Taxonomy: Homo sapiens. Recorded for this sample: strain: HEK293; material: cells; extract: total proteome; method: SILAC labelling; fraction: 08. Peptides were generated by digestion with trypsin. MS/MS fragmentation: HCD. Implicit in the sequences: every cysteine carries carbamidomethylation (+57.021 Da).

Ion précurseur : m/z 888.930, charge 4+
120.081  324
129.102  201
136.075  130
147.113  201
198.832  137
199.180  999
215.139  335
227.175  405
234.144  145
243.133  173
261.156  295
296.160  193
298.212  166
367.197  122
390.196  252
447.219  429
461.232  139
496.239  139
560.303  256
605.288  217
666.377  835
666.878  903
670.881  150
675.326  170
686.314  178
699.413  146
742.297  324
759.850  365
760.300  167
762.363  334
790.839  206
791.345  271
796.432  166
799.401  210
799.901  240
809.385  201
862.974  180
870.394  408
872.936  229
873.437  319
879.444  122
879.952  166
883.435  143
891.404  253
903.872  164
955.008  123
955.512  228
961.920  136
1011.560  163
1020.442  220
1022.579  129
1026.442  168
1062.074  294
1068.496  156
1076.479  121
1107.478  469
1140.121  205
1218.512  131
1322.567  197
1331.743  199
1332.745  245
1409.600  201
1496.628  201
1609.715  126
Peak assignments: {"imm F": 120.081, "y1-H2O": 129.102, "y1": 147.113, "a2": 199.180, "b2": 227.175, "y3": 261.156, "b3": 298.212, "y4": 390.196, "y5": 447.219, "y6": 560.303, "y7": 675.326, "b7": 699.413, "y8": 762.363, "b16(2+)": 799.401, "b16(2+)+i": 799.901, "b17(2+)": 872.936, "b17(2+)+i": 873.437, "y9": 891.404, "y10": 1020.442, "y11": 1107.478, "y12-NH3": 1218.512, "y13": 1322.567, "y14": 1409.600, "y15": 1496.628, "y16": 1609.715}
Match: LIAASSRPNQASSEGQFVVLSSSQSEESDLGEGGK picked at isotope +1, probability 0.85; alternatively anything else, probability 0.15
PTMs: none
Molecular formula: C147H239N43O59
Matched intensity: 44%
Bond coverage: 19 of 34
Protein match: DCC-interacting protein 13-alpha (APPL1, Q9UKG1)
Location: 669-703
Species: Homo sapiens
Precursor neutral mass: 3551.691 Da (M+1 peak)